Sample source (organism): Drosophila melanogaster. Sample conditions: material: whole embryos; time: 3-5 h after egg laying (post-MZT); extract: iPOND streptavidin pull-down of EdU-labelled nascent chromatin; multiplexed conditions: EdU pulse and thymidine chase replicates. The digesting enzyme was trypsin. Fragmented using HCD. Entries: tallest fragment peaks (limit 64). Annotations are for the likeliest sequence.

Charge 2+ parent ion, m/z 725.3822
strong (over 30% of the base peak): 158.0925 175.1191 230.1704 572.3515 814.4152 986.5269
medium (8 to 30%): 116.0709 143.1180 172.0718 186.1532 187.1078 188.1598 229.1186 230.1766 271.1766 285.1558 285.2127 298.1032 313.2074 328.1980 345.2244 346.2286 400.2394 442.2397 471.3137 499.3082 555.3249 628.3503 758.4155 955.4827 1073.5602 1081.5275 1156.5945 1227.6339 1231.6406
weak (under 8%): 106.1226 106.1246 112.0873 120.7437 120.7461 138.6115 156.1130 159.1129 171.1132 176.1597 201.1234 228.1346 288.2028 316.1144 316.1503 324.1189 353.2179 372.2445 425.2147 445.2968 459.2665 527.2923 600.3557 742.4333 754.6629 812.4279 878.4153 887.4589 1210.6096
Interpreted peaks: 572.3515 (y5), 175.1191 (y1), 230.1704 (intact tag), 814.4152 (b6-CH4SO), 158.0925 (y1-NH3), 986.5269 (y9), 628.3503 (b4-CH4SO), 285.1558 (int ING), 442.2397 (y4-NH3), 1073.5602 (y10), 758.4155 (y7), 499.3082 (b3-CH4SO), 400.2394 (b2-CH4SO), 328.1980 (y3-NH3), 345.2244 (y3), 555.3249 (y5-NH3), 271.1766 (y2-NH3), 298.1032 (int EAD-H2O), 112.0873 (imm R-NH3), 316.1503 (int SVE), 459.2665 (y4), 887.4589 (y8), 316.1144 (int EAD), 878.4153 (b6), 288.2028 (y2)
Proposed peptide: (+229.16)-M(+15.99)SVEADINGLR
Confidence: 99%
Runners-up: none close
PTMs: a TMT 6/10/11-plex tag on the N-terminus and oxidation on M1
Calculated mass: 1448.7496 Da
Precursor mass error: +0.2 ppm
Intensity explained: 65%
Bond coverage: 9 of 10
From protein: Keratin, type I cytoskeletal 14 (KRT14, P02533)
Protein positions: 212-222
Neutral mass: 1448.750 Da